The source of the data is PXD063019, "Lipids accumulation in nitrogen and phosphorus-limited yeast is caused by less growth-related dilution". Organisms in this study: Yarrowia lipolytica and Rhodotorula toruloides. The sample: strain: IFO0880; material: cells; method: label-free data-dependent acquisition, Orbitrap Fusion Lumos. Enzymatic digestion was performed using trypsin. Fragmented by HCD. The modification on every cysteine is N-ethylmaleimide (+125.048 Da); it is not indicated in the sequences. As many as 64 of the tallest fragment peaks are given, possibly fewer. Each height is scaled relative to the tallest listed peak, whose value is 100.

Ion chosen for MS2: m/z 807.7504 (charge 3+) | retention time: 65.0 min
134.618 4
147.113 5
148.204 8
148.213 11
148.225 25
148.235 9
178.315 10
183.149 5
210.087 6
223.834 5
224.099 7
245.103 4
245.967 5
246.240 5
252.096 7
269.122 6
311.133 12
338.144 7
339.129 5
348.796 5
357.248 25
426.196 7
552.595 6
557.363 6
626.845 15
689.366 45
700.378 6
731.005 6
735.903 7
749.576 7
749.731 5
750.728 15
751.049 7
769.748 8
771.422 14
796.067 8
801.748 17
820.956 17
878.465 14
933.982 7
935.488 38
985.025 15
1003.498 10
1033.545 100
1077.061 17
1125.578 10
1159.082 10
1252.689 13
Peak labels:
147.113  y1
252.096  b3-17
269.122  b3
338.144  b4-18
339.129  b4-17
357.248  y3
426.196  internal PVND
557.363  y5
626.845  y11^2+
700.378  y12^2+
735.903  y13^2+
750.728  y21^3+
771.422  y14^2+
801.748  parent-18^3+
820.956  y15^2+
878.465  y16^2+
935.488  y17^2+
985.025  y18^2+
1033.545  y19^2+
1077.061  y20^2+
1125.578  y21^2+
1252.689  y11
Possible identities:
1) NGPSPVNDVAAFPPTREDSIPIK (very high)
Mods: none
Mass error: -1.7 ppm
Share of listed intensity explained: 61%
Bond coverage: 14 of 22
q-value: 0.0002
Neutral mass: 2420.229 Da